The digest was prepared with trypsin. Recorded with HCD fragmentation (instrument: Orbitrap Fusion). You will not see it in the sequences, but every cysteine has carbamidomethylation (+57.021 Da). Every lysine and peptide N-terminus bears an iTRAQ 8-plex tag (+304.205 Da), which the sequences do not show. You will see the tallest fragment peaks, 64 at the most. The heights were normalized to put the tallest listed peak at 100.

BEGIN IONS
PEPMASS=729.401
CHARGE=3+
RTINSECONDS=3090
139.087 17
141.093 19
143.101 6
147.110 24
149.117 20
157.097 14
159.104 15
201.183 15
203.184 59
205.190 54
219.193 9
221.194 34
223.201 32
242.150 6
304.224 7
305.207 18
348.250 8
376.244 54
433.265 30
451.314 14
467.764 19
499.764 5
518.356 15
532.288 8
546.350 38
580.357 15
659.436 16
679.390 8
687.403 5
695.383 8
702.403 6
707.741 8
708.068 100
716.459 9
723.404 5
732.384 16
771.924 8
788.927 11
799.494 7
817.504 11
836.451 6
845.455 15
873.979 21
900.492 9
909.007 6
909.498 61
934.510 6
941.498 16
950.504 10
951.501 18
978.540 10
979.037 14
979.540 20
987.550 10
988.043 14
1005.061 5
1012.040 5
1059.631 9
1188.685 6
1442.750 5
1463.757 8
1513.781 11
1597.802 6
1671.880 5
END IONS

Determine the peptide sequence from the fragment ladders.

The neutral mass calculated from the precursor m/z 729.401 and charge 3+ is 2185.181 Da.

Stepping through the y ions from the C-terminus, beginning from water plus a proton (19.018):
y1 451.314: +432.296 = K(+304.21)
y2 580.357: +129.043 = E
y3 695.383: +115.026 = D
Gap between the last y ion and the whole peptide (MH+): 1490.81 = a gap (residues unknown)

b series | from N-terminus | start H+ (1.007):
b1 376.244: +375.237 = A with the terminal +304.21
b2 433.265: +57.021 = G
b3 546.350: +113.085 = L/I
b4 659.436: +113.086 = L/I
b5 716.459: +57.023 = G
b6 817.504: +101.045 = T
b8 1059.631: +242.127 = a gap (could be E + L/I, in either order)
b9 1188.685: +129.054 = E

From b 1188.685, y 695.383 and the neutral mass: 303.13 = a gap (could be M(+15.99) + R, in either order)

Combined: AGLLGT[242.127 Da]E[303.13 Da]DEK. These steps give only the mass of each gap. Read L as L or I.

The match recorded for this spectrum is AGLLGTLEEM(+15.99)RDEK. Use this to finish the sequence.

242.127 Da is LE, whose residues add up to 242.127.
303.13 Da is M(+15.99)R, whose residues add up to 303.137.
Whole peptide: calculated 2185.187 Da, measured 2185.181.

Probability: 0.99
Peak identities:
precursor-CH4SO+++	708.068
b1	376.244
b3	546.350
b2	433.265
y5-CH4SO++	467.764
b4	659.436
a3	518.356
y2	580.357
y1	451.314
b6	817.504
b5	716.459
b8	1059.631
a1	348.250
y3	695.383
y10-CH4SO	1463.757
b6-H2O	799.494
b9	1188.685
y5++	499.764
b13-CH4SO	1671.880
precursor-H2O+++	723.404